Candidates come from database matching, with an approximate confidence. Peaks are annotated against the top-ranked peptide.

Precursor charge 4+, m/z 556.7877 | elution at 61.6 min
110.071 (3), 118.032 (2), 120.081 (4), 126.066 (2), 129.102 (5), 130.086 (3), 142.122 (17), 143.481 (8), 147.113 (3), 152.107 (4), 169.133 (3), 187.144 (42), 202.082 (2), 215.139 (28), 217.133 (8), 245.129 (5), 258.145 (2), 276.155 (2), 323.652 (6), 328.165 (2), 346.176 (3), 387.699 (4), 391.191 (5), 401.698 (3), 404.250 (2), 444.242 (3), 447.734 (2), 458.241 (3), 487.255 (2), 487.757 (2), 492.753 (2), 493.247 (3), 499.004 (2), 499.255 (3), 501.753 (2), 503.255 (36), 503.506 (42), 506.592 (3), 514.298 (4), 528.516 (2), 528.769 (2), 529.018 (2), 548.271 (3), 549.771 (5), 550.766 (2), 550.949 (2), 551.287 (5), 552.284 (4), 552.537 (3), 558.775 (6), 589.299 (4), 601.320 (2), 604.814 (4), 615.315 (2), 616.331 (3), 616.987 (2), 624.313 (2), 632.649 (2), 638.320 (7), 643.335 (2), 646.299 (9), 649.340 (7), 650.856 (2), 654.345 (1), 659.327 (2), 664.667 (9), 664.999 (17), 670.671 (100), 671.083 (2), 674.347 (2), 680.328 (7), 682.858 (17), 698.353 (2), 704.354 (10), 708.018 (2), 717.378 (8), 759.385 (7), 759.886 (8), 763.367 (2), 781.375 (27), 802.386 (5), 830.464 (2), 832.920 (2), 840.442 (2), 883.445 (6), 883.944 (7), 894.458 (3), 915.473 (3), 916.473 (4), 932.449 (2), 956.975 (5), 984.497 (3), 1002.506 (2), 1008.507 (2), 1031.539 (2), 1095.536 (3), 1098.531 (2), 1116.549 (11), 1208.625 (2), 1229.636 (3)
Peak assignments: y17^3 (670.671), y17^4+i (503.506), a2 (187.144), y17^4 (503.255), b2 (215.139), y6 (781.375), y12^2 (682.858), y18^3 (704.354), int PFTFH(ox) (646.299), y6-64 (717.378), y13^2+i (759.886), int PF-28 (217.133), y16^3 (638.320), y15^2+i (883.944), y13^2 (759.385), y5 (680.328), y15^2 (883.445), y6^2 (391.191), y4 (551.287), y1-18 (129.102), int PF (245.129), y16^2 (956.975), precursor-18^4 (552.284), y15^3 (589.299), F immonium (120.081), y10^2 (604.814), y13^3 (506.592), y1 (147.113), precursor-17^4 (552.537), H immonium (110.071), y9 (1095.536), int PFTF (493.247), int TPF (346.176), y7 (894.458), y9^2 (548.271), y5-64 (616.331), y1-17 (130.086), y14^2 (832.920), y18^4+2i (529.018), y7^2 (447.734), y7-64 (830.464), int TPF-18 (328.165), y9-64 (1031.539), y12-64^2 (650.856), y6-18 (763.367), y18^4+i (528.769), y18^4 (528.516), y3 (404.250), y10 (1208.625), int SN (202.082), y8 (1008.507), y2 (276.155), y12-17^2 (674.347), y2-18 (258.145), y11^2 (654.345)
Candidate: ITPFTFH(ox)GVISNITEM(ox)KEK (prob. 0.90)
Calculated monoisotopic mass: 2223.1246 Da | Share of listed intensity explained: 73% | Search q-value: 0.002 | Species: Caenorhabditis elegans | Observed mass: 2223.122 Da

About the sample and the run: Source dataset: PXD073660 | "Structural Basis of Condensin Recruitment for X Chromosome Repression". Sample organism: Caenorhabditis elegans. Recorded for this sample: treatment: BS3 cross-linking; dose: 0.5 mM BS3; extract: in-gel trypsin digest of cross-linked bands. Protein digestion was performed with trypsin. Instrument of acquisition: Orbitrap Ascend.